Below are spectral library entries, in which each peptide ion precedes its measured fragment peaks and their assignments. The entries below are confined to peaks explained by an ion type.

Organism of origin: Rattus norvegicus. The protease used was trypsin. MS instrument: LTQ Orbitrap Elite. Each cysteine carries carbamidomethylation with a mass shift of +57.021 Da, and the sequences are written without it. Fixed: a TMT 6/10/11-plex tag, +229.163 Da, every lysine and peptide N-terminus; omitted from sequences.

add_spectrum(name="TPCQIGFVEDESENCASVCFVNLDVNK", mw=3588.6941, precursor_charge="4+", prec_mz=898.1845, mass=np.array([101.071, 102.055, 120.081, 133.043, 199.071, 200.140, 205.098, 217.082, 219.149, 227.066, 228.134, 229.119, 230.170, 245.077, 247.145, 275.081, 280.112, 308.107, 331.218, 343.162, 344.145, 346.118, 374.119, 376.276, 386.149, 407.175, 446.237, 473.292, 490.319, 570.289, 588.302, 589.388, 688.366, 704.414, 716.361, 801.448, 817.498, 829.444, 886.465, 914.506, 931.542, 1005.539, 1030.610, 1033.532, 1132.604, 1177.676, 1261.645, 1337.711, 1348.671, 1376.672, 1505.709]), i=np.array([6, 14, 100, 15, 6, 8, 5, 7, 9, 5, 9, 9, 42, 10, 5, 9, 12, 9, 21, 5, 8, 5, 5, 35, 5, 8, 7, 7, 69, 6, 17, 45, 9, 64, 60, 12, 21, 38, 59, 36, 38, 12, 10, 40, 19, 10, 11, 10, 8, 6, 5]), label=["imm(Q)", "imm(E)", "imm(F)", "imm(C(cam))", "int. ES-H2O", "int. NL-CO", "int. GF", "int. ES", "int. FV-CO", "int. ED-H2O", "int. NL", "int. VE", "tag ion", "int. ED", "int. FV", "int. NC", "int. CF-CO", "int. CF", "b(1)+", "int. NLD", "int. VED", "int. NCA", "int. EDE", "y(1)+", "int. PCQ", "int. VCF", "int. QIGF", "y(2)-NH3+", "y(2)+", "b(3)-H2O+", "b(3)+", "y(3)+", "a(4)+", "y(4)+", "b(4)+", "a(5)+", "y(5)+", "b(5)+", "b(6)+", "y(6)-NH3+", "y(6)+", "a(7)+", "y(7)+", "b(7)+", "b(8)+", "y(8)+", "b(9)+", "y(9)+", "a(10)+", "b(10)+", "b(11)+"])
Posterior probability: 0.99

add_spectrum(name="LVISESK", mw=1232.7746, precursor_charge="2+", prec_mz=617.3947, mass=np.array([230.170, 315.259, 343.254, 376.276, 414.327, 442.323, 463.307, 555.407, 592.351, 608.392, 608.881, 642.438, 679.383, 771.481, 792.467, 858.512, 891.536]), i=np.array([100, 19, 35, 30, 5, 33, 17, 14, 5, 4, 4, 7, 24, 7, 22, 4, 19]), label=["tag ion", "a(1)+", "b(1)+", "y(1)+", "a(2)+", "b(2)+", "y(2)+", "b(3)+", "y(3)+", "p-H2O++", "p-NH3++", "b(4)+", "y(4)+", "b(5)+", "y(5)+", "b(6)+", "y(6)+"])
Posterior probability: 0.99

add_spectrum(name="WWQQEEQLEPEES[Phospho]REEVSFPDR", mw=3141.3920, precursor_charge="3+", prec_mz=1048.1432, mass=np.array([101.071, 102.055, 112.087, 120.081, 158.093, 159.092, 175.119, 199.108, 213.088, 227.103, 230.114, 230.170, 240.098, 241.082, 258.109, 259.093, 273.120, 315.145, 369.141, 370.173, 387.152, 387.199, 388.255, 416.250, 515.210, 534.268, 567.782, 574.335, 602.291, 602.330, 621.301, 666.814, 702.395, 720.369, 730.391, 779.862, 830.451, 844.383, 849.412, 858.448, 900.927, 959.493, 964.953, 978.452, 987.492, 1015.481, 1029.475, 1088.543, 1094.002, 1116.534, 1158.027, 1163.034, 1222.057, 1244.593, 1256.080, 1315.098, 1357.678, 1427.142, 1435.657, 1486.720, 1558.717, 1559.713]), i=np.array([7, 6, 5, 7, 3, 6, 83, 3, 4, 3, 5, 56, 5, 3, 7, 3, 5, 4, 3, 21, 5, 18, 13, 38, 3, 5, 9, 5, 9, 20, 10, 12, 4, 12, 23, 52, 3, 5, 6, 15, 3, 3, 5, 6, 14, 100, 7, 3, 3, 17, 5, 3, 6, 15, 3, 14, 8, 3, 12, 16, 3, 4]), label=["imm(Q)", "imm(E)", "imm(R-NH3)", "imm(F)", "y(1)-NH3+", "imm(W)", "y(1)+", "int. EP-CO", "int. PD", "int. EP", "int. QE-CO", "tag ion", "int. QE-H2O", "int. EE-H2O", "int. QE", "int. EE", "y(2)-NH3+", "int. WQ", "int. QEE-H2O", "y(3)-NH3+", "int. QEE", "y(3)+", "a(1)+", "b(1)+", "int. QQEE", "y(4)+", "y(9)++", "a(2)+", "y(10)-H3PO4++", "b(2)+", "y(5)+", "y(11)-H3PO4++", "a(3)+", "y(6)+", "b(3)+", "y(13)-H3PO4++", "a(4)+", "y(14)-H3PO4++", "y(7)+", "b(4)+", "y(15)-H3PO4++", "a(5)+", "y(16)-H3PO4++", "y(8)+", "b(5)+", "p-H3PO4+++", "y(17)-H3PO4++", "a(6)+", "y(18)-H3PO4++", "b(6)+", "y(19)-H3PO4++", "b(16)-H3PO4++", "y(20)-H3PO4++", "b(7)+", "b(18)-H3PO4++", "y(21)-H3PO4++", "b(8)+", "b(20)++", "b(21)-H3PO4++", "b(9)+", "y(13)-H3PO4+", "y(13)-H3PO4+ isotope"])
Posterior probability: 0.99

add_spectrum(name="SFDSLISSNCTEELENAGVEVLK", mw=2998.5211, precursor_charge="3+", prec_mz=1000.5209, mass=np.array([102.055, 133.043, 157.097, 158.092, 186.087, 201.123, 202.082, 213.087, 215.139, 226.082, 229.118, 230.170, 231.097, 241.082, 243.109, 243.133, 244.092, 259.092, 271.104, 275.081, 286.139, 289.114, 297.119, 315.130, 317.202, 342.177, 354.164, 357.176, 360.140, 372.151, 372.176, 373.117, 376.275, 391.128, 428.213, 449.145, 464.270, 489.360, 520.172, 579.297, 588.428, 666.330, 699.461, 717.471, 751.419, 761.402, 779.413, 816.539, 864.502, 873.560, 892.497, 944.597, 961.518, 979.529, 1041.618, 1048.550, 1058.640, 1066.559, 1162.595, 1170.660, 1180.605, 1187.682, 1300.767, 1312.635, 1340.636, 1429.814, 1441.680, 1570.723, 1699.770]), i=np.array([8, 9, 4, 4, 12, 5, 4, 3, 6, 6, 5, 32, 11, 4, 5, 9, 6, 10, 5, 5, 5, 5, 4, 6, 5, 4, 3, 6, 9, 4, 3, 4, 77, 4, 4, 4, 5, 71, 4, 28, 41, 27, 7, 67, 15, 7, 83, 16, 8, 72, 100, 21, 8, 31, 4, 11, 20, 11, 5, 5, 17, 15, 5, 4, 9, 3, 5, 7, 8]), label=["imm(E)", "imm(C(cam))", "int. GV", "int. NA-CO", "int. NA", "int. SL", "int. SN", "int. TE-H2O", "int. EL-CO", "int. EN-H2O", "int. VE", "tag ion", "int. TE", "int. EE-H2O", "int. NAG", "int. EL", "int. EN", "int. EE", "int. SSN-H2O", "int. NC", "int. GVE", "int. SSN", "int. ENA-H2O", "int. ENA", "b(1)+", "int. NAGV", "int. EEL-H2O", "int. LEN", "int. TEE", "int. ENAG", "int. EEL", "int. CTE-H2O", "y(1)+", "int. CTE", "int. LENA", "int. SSNC", "b(2)+", "y(2)+", "int. CTEE", "b(3)+", "y(3)+", "b(4)+", "y(4)-H2O+", "y(4)+", "a(5)+", "b(5)-H2O+", "b(5)+", "y(5)+", "a(6)+", "y(6)+", "b(6)+", "y(7)+", "b(7)-H2O+", "b(7)+", "y(8)-NH3+", "b(8)-H2O+", "y(8)+", "b(8)+", "b(9)-H2O+", "y(9)-NH3+", "b(9)+", "y(9)+", "y(10)+", "a(10)+", "b(10)+", "y(11)+", "b(11)+", "b(12)+", "b(13)+"])
Posterior probability: 0.99